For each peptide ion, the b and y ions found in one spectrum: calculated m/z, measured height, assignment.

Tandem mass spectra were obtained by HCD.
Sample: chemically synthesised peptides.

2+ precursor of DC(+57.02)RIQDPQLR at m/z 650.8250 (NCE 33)
175.119=9 y1; 276.065=2 b2; 432.166=3 b3; 513.314=100 y4; 593.311=52 y9^2;
628.341=2 y5; 673.309=25 b5; 756.400=3 y6; 788.336=59 b6; 869.484=3 y7;
1013.447=2 b8; 1126.531=2 b9

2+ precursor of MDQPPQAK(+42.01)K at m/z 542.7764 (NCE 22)
147.113=6 y1; 247.075=9 b2; 307.187=2 y5^2; 317.218=2 y2; 355.713=8 y6^2;
375.133=46 b3; 388.255=5 y3; 419.743=12 y7^2; 472.186=2 b4; 477.256=4 y8^2;
516.314=1 y4; 613.367=13 y5; 697.297=1 b6; 710.420=100 y6; 768.334=1 b7;
838.478=4 y7; 938.440=4 b8; 953.505=5 y8

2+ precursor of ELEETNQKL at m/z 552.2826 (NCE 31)
132.102=21 y1; 243.134=42 b2; 260.197=52 y2; 302.177=2 y5^2; 372.177=6 b3;
388.255=16 y3; 502.298=40 y4; 603.346=73 y5; 732.389=81 y6; 861.431=100 y7;
974.515=6 y8

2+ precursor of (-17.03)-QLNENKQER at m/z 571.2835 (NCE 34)
175.119=56 y1; 225.123=26 b2; 280.661=3 y4^2; 304.162=56 y2; 337.683=28 y5^2;
339.166=80 b3; 402.204=16 y6^2; 432.220=100 y3; 459.225=51 y7^2; 468.209=18 b4;
515.767=6 y8^2; 560.315=65 y4; 582.252=3 b5; 674.358=93 y5; 710.347=5 b6;
803.401=42 y6; 838.405=8 b7; 917.444=18 y7; 967.448=7 b8

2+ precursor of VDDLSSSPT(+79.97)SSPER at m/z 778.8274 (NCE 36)
175.119=20 y1; 215.103=21 b2; 330.130=100 b3; 401.214=20 y3; 488.246=7 y4;
575.278=25 y5; 940.377=7 y8; 1114.441=11 y10

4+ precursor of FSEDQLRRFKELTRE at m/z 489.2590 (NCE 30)
235.108=2 b2; 492.620=5 y11^3; 530.962=6 y12^3; 573.976=25 y13^3; 602.987=100 y14^3

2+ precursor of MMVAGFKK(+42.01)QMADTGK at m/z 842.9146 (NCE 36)
147.113=29 y1; 204.134=35 y2; 263.088=100 b2; 305.182=52 y3; 362.157=28 b3;
420.209=7 y4; 491.246=12 y5; 622.286=21 y6; 626.821=7 y11^2; 750.345=19 y7;
920.451=35 y8; 935.484=7 b8; 1048.546=25 y9; 1252.635=30 y11; 1323.673=20 y12